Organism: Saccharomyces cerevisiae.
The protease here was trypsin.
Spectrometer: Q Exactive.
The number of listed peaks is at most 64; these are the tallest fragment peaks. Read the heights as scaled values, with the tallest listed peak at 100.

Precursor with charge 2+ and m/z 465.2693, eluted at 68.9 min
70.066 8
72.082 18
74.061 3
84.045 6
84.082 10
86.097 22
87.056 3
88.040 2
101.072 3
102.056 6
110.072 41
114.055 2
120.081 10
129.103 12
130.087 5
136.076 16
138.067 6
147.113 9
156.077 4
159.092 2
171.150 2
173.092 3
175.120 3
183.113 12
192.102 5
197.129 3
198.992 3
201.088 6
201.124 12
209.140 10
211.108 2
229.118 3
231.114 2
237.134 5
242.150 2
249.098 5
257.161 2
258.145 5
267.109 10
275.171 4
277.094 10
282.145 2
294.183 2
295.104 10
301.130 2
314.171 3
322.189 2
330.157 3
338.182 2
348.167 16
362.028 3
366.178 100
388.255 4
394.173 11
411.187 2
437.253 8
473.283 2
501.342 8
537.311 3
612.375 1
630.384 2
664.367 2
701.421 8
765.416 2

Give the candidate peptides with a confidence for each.
EVAELLQK
Est. probability: 99%
Other candidates: none in contention

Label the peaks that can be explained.
imm V = 72.082; imm E-18 = 84.045; imm K-17 = 84.082; imm L/I = 86.097; imm Q = 101.072; a1 = 102.056; y1-18 = 129.103; y1-17 = 130.087; y1 = 147.113; a2 = 201.124; b2-18 = 211.108; b2 = 229.118; y2-18 = 257.161; y2-17 = 258.145; y2 = 275.171; b3-18 = 282.145; internal AEL = 314.171; y3 = 388.255; b4-18 = 411.187; y4 = 501.342; y5-18 = 612.375; y5 = 630.384; y6 = 701.421; b7-18 = 765.416

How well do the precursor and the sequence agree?
Error +1.2 ppm vs. calculated m/z 465.2687.

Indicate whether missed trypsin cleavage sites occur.
No, none.